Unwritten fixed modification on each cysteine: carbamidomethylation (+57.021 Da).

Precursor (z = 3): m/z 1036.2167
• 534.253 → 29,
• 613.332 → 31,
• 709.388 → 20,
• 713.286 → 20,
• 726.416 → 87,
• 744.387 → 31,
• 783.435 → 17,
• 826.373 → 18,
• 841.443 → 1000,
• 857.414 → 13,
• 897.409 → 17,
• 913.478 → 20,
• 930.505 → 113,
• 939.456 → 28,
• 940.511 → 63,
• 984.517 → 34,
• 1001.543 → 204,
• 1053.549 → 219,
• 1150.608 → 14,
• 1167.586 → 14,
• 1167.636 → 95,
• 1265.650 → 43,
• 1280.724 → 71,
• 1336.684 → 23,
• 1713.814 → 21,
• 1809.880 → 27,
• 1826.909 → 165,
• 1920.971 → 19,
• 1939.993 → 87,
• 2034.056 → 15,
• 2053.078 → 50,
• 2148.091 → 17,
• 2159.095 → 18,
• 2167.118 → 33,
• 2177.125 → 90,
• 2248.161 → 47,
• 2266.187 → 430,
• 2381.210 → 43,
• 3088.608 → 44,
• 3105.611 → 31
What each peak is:
m/z 534.253: y4
m/z 744.387: y6
m/z 841.443: y7
m/z 940.511: y8
m/z 1167.636: y10
m/z 1280.724: y11
m/z 1053.549: y19^2+
m/z 2177.125: y20
m/z 2381.210: y22
m/z 613.332: b6
m/z 726.416: b7
m/z 783.435: b8
m/z 930.505: b9
m/z 1001.543: b10
m/z 1713.814: b17
m/z 1826.909: b18
m/z 1939.993: b19
m/z 2053.078: b20
m/z 2167.118: b21
m/z 2266.187: b22
m/z 1150.608: y10-NH3
m/z 709.388: b7-NH3
m/z 913.478: b9-NH3
m/z 984.517: b10-NH3
m/z 1809.880: b18-NH3
m/z 2248.161: b22-H2O
Ranked matches:
#1 AIINSNLGFAPSNNGENIILNVPPLTEER: 90%
Mods: none
Precursor mass error: +6.0 ppm
Matched intensity: 90%
Taxon: Chryseobacterium nematophagum
Stretches of unproven order: A1-N6, P11-N17, P24-L25, T26-R29

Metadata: The analysed material came from Chryseobacterium nematophagum. Conditions of this sample: material: culture supernatant (secreted proteins); time: overnight culture; extract: TCA precipitation. The proteins had been digested by trypsin. Data acquired on timsTOF HT.